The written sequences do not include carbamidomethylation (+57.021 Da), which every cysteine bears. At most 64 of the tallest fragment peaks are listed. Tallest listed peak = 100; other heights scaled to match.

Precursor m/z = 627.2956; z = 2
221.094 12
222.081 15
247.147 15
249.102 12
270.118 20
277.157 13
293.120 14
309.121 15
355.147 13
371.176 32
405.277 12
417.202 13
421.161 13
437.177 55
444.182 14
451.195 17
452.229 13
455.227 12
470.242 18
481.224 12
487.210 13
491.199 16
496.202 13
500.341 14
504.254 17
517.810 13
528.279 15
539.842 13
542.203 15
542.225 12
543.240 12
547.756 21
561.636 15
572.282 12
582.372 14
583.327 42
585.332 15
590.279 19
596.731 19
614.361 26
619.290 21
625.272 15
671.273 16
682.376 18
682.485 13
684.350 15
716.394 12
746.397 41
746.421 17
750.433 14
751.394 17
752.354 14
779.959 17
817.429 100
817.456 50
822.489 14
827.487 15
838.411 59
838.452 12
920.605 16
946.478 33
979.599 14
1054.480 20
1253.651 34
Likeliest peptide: SGYEAYLVTHN
ID confidence: secure
Modified residues: none
Precursor mass error: +3.4 ppm
Explained intensity: 29%
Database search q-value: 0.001
Termini: one end was not made by the enzyme
Fragment matches: 270.118 y2, 371.176 y3, 437.177 b4, 452.229 y4-H2O, 470.242 y4, 583.327 y5, 671.273 b6, 746.397 y6, 817.429 y7, 946.478 y8

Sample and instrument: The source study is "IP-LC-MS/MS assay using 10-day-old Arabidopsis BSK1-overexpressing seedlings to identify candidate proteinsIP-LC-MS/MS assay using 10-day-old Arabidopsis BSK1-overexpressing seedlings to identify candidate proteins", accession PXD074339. The sample originates from Arabidopsis thaliana. The sample: material: seedlings; time: 10 days; extract: anti-GFP immunoprecipitation. Protease: trypsin. Tandem mass spectra were obtained on timsTOF Pro by means of CID fragmentation.